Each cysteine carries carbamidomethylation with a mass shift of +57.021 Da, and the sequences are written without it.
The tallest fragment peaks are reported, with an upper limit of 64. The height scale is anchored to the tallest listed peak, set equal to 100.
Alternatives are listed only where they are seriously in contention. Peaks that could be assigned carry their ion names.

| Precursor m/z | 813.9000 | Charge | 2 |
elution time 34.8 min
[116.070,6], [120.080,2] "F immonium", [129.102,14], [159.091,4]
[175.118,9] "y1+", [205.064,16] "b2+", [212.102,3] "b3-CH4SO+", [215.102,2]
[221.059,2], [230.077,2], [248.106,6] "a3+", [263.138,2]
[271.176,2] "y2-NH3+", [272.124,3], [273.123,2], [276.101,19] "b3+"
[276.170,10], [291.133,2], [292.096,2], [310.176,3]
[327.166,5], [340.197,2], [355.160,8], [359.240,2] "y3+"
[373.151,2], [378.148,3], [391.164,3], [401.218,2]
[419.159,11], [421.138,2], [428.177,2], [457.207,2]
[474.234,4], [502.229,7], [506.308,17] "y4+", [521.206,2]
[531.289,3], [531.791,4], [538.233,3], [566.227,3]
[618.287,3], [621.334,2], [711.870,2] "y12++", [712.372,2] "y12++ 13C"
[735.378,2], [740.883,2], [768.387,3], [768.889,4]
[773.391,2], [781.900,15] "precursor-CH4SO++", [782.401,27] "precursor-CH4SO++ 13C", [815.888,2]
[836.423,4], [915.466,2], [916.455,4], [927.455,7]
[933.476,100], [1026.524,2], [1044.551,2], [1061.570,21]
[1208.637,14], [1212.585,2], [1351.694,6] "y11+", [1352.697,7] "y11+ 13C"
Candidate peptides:
#1 M(ox)GAEFKPTNEFALR (0.90)
PTMs: oxidation on M1
Chemical formula: C72H111N19O22S
Precursor error: -1.1 ppm
Intensity explained: 31%
Bonds covered: 5 of 13
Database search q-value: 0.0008
Residues whose order the peaks leave open: M1-G2, E4-E10, A12-L13

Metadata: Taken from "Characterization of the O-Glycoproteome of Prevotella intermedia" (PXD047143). The sample was prepared from Prevotella intermedia ATCC 25611 = DSM 20706. The sample: strain: ATCC 25611. The protease used was trypsin. Acquisition was done on Orbitrap Fusion Lumos.